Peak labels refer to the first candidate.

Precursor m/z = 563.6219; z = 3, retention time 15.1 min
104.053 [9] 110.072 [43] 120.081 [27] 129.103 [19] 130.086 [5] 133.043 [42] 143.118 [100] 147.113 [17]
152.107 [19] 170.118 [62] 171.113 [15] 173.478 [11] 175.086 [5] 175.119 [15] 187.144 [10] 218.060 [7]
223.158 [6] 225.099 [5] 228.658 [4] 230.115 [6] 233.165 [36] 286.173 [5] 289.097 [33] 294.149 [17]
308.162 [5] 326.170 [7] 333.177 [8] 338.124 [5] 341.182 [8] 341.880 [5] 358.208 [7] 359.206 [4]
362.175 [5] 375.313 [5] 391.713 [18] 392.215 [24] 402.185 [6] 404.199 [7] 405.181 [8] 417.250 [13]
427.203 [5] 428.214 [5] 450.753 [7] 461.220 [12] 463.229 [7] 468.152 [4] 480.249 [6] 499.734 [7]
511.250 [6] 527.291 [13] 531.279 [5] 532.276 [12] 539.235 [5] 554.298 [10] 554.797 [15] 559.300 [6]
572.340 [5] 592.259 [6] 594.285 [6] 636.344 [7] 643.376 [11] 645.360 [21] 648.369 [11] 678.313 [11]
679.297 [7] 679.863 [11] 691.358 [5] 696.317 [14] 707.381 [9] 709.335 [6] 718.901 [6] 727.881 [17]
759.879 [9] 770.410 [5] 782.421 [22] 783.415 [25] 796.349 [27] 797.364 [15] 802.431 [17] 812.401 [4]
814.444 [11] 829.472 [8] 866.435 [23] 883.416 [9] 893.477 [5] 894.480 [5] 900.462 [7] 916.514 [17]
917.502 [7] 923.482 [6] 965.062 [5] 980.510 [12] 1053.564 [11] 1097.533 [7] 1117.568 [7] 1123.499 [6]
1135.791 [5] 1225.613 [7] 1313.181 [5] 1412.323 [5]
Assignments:
| m/z | ion |
|---|---|
| 104.05 | Imm-M |
| 110.07 | Imm-H |
| 129.10 | y1-H2O |
| 130.09 | y1-NH3 |
| 133.04 | Imm-C(cam) |
| 143.12 | a2 |
| 147.11 | y1 |
| 171.11 | b2 |
| 289.10 | int(C(cam)GA) |
| 294.15 | y2 |
| 358.21 | y3-CH4SO |
| 402.19 | int(LC(cam)GA) |
| 404.20 | y3-H2O |
| 405.18 | y3-NH3 |
| 572.34 | y4-CH4SO |
| 636.34 | y4 |
| 643.38 | y5-CH4SO |
| 679.86 | y12^2+ |
| 707.38 | y5 |
| 709.34 | b7 |
| 727.88 | y13-CH4SO^2+ |
| 759.88 | y13^2+ |
| 883.42 | b9 |
| 893.48 | y7 |
| 894.48 | y7 isotope |
| 916.51 | y8-CH4SO |
| 980.51 | y8 |
| 1117.57 | y9 |
Call: GLC(cam)GAIHSSVAK(hib)QM(ox)K - 0.75
Precursor neutral mass: 1687.844 Da

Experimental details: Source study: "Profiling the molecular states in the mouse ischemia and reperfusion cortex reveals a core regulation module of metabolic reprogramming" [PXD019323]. The sample is from Mus musculus. Cleavage enzyme: trypsin. The mass spectrometer used was Q Exactive Plus, with HCD as the fragmentation method.